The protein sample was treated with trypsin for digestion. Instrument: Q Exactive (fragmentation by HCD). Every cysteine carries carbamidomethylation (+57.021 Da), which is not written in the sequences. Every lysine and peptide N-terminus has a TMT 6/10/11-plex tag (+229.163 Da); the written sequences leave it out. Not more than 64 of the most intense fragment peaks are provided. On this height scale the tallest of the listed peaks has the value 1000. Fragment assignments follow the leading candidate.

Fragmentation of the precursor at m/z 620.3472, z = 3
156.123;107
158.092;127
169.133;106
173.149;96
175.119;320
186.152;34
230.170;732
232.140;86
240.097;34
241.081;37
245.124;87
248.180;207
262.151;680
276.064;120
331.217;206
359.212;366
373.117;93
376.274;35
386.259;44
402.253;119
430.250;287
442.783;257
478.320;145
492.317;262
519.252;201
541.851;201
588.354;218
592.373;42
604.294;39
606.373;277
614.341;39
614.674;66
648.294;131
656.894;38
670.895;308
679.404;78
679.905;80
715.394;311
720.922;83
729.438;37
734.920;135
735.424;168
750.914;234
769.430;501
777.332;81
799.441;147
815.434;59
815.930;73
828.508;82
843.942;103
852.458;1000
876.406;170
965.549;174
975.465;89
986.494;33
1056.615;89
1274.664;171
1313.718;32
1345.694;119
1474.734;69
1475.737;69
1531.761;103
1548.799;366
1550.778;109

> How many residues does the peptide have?
It has 12 residues.

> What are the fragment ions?
y1 +R (175.119), y2 +S (262.151), y4 +QE (519.252), y5 +E (648.294), y6 +E (777.332), y7 +V (876.406), y8 +V (975.465), y10++ +PK (715.394), y11++ +A (750.914), b1 +E (359.212), b2 +A (430.250), b4++ +PK (442.783), b5++ +V (492.317), b6++ +V (541.851), b7++ +E (606.373), b8++ +E (670.895), b9++ +Q (734.920), b10++ +E (799.441), y1-NH3 (158.092), y2-NH3 (245.124), a1 (331.217), a2 (402.253), precursor-H2O+++ (614.341), precursor-NH3+++ (614.674), intact tag (230.170), b9++ iso1 (735.424)

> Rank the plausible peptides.
EAPKVVEEQESR, probability 99%

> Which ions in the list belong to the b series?
b1, b2, b4, b5, b6, b7, b8, b9 and b10.

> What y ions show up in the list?
y1, y2, y4, y5, y6, y7, y8, y10 and y11.